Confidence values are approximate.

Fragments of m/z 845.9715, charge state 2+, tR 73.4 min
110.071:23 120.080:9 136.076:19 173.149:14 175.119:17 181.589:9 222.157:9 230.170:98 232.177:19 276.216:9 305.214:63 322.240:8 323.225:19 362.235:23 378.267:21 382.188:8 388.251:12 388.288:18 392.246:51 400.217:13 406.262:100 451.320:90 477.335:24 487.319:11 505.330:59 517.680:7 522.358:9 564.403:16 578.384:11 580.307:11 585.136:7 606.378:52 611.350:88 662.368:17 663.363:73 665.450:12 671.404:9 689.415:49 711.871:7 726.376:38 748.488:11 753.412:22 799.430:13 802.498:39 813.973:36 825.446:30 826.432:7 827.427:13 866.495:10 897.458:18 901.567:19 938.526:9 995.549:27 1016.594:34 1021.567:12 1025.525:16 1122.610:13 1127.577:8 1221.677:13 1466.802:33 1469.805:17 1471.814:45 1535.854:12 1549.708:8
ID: [+304.2071]-TVTM[+15.9949]IVDC[+57.0215]K[+304.2071]
How sure: near certain, 99%
Elemental formula: C60[13C]14H129N13[15N]4O22S2 | Intensity explained: 52% | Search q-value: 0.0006
Explained peaks: {"451.320": "y1", "611.350": "y2", "726.376": "y3", "825.446": "y4", "938.526": "y5", "406.262": "b1", "505.330": "b2", "606.378": "b3", "753.412": "b4", "866.495": "b5", "1021.567": "y6-CH4SO", "1122.610": "y7-CH4SO", "1221.677": "y8-CH4SO", "487.319": "b2-H2O", "689.415": "b4-CH4SO", "802.498": "b5-CH4SO", "901.567": "b6-CH4SO", "1016.594": "b7-CH4SO", "378.267": "a1", "477.335": "a2", "578.384": "a3", "813.973": "parent-CH4SO++", "305.214": "intact tag"}

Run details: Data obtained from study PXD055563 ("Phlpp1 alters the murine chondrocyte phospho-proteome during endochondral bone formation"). Source species: Mus musculus. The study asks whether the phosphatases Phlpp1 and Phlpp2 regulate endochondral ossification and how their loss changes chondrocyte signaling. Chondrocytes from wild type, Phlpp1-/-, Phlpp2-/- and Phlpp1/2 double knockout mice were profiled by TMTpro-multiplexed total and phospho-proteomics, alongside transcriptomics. Recorded for this sample: material: chondrocytes; extract: total protein (unenriched); fraction: 07. enzyme=trypsin. Recorded on Orbitrap Fusion Lumos.